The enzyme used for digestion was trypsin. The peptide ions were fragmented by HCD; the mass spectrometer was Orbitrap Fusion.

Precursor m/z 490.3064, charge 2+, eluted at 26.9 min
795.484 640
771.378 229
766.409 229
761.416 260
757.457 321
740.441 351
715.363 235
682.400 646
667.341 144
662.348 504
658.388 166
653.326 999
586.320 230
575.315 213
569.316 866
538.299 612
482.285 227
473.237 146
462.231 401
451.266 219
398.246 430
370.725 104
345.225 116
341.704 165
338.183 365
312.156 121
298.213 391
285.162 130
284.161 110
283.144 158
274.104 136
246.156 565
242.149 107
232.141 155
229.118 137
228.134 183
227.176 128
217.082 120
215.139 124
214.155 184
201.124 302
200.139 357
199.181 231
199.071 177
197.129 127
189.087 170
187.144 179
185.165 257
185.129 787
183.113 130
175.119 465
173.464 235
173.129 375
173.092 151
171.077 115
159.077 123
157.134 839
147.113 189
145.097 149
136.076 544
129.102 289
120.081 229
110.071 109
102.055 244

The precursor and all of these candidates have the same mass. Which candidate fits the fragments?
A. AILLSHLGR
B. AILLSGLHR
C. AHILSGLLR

A; AILLSHLGR.

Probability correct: 99%
Marked peaks: 110.071 [imm(H)] | 157.134 [a2] | 175.119 [y1] | 185.129 [b2] | 232.141 [y2] | 285.162 [y5 2+] | 298.213 [b3] | 338.183 [internal-LSH] | 341.704 [y6 2+] | 345.225 [y3] | 398.246 [y7 2+] | 451.266 [internal-LLSH] | 482.285 [y4] | 569.316 [y5] | 682.400 [y6] | 795.484 [y7]